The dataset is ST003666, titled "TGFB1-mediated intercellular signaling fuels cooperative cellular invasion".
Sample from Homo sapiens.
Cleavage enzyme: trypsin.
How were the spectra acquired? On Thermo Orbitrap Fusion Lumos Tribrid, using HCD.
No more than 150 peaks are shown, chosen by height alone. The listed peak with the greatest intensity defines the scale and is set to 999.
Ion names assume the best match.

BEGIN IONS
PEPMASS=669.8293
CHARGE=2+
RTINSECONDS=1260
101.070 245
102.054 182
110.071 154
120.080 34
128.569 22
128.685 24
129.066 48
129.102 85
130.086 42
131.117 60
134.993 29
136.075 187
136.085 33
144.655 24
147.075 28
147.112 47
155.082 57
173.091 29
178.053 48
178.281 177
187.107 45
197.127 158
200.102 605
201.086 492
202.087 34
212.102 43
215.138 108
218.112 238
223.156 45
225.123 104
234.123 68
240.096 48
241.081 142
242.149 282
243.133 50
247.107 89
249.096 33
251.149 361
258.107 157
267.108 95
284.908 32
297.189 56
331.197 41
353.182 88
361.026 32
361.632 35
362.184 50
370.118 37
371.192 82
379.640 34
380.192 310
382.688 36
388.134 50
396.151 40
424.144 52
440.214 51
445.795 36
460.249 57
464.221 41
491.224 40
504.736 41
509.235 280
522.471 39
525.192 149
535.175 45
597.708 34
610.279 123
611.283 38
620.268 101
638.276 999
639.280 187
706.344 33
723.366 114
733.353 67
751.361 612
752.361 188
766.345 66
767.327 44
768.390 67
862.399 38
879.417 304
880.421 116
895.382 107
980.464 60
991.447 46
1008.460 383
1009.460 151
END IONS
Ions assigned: 218.112 = y2+ +QA, 331.197 = y3+ +L, 251.149 = b2+ +LH, 380.192 = b3+ +E, 509.235 = b4+ +E, 638.276 = b5+ +E, 751.361 = b6+ +I, 879.417 = b7+ +Q, 440.214 = b7++, 1008.460 = b8+ +E, 504.736 = b8++, 200.102 = y2-H2O+, 201.086 = y2-NH3+, 362.184 = b3-H2O+, 491.224 = b4-H2O+, 620.268 = b5-H2O+, 733.353 = b6-H2O+, 862.399 = b7-NH3+, 223.156 = a2+, 610.279 = a5+, 723.366 = a6+, 980.464 = a8+, 215.138 = EI-CO internal, 225.123 = EI-H2O internal, 240.096 = QE-H2O internal, 242.149 = IQ internal, 243.133 = EI internal, 249.096 = HE-H2O internal, 258.107 = QE internal, 267.108 = HE internal, 353.182 = EIQ-H2O internal, 371.192 = EIQ internal, 388.134 = EEE internal, 396.151 = HEE internal, 525.192 = HEEE internal, 101.070 = imm(Q), 102.054 = imm(E), 110.071 = imm(H), 202.087 = y2-NH3+ M+1, 611.283 = a5+ M+1, 639.280 = b5+ M+1, 752.361 = b6+ M+1, 880.421 = b7+ M+1, 1009.460 = b8+ M+1
Likeliest peptide: LHEEEIQELQA
Estimated confidence: 0.99
Modified residues: none | Intensity explained: 76% | From protein: Vimentin (VIM, P08670) | Location: 237-247 | Order not shown by the fragments: L1-H2, Q10-A11